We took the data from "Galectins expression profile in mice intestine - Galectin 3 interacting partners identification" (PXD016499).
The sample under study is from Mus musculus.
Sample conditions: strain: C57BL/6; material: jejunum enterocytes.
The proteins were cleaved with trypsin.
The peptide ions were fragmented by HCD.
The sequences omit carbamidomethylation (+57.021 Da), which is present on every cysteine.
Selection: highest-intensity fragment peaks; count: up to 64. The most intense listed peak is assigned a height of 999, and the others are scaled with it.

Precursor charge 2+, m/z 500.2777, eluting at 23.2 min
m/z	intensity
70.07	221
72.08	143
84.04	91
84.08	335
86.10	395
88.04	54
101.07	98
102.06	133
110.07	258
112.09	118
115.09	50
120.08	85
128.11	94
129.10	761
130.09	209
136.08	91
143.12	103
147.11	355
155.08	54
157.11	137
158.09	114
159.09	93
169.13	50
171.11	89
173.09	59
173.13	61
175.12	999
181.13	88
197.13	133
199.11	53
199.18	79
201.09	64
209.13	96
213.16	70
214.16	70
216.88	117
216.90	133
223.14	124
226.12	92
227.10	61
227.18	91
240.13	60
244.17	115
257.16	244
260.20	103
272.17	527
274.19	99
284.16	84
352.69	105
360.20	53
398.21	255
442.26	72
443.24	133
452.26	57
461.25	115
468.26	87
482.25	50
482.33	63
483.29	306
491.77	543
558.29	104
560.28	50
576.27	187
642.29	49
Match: RVWPASQR
ID confidence: good
Chemical formula: C44H70N16O11 | Monoisotopic mass: 998.5410 Da | Error: -0.1 ppm | Matched intensity: 30% | Bond coverage: 3 of 7 | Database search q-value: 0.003 | Neutral mass: 998.541 Da | Order taken from the database: R1-W3, A5-Q7
Marked peaks: y1 = 175.12 | y4 = 461.25 | y5 = 558.29 | b3 = 442.26 | y1-H2O = 157.11 | y1-NH3 = 158.09 | y4-H2O = 443.24 | p-NH3²⁺ = 491.77 | immonium P = 70.07 | immonium V = 72.08 | immonium Q-NH3 = 84.04 | immonium Q = 101.07 | immonium R-NH3 = 112.09 | immonium W = 159.09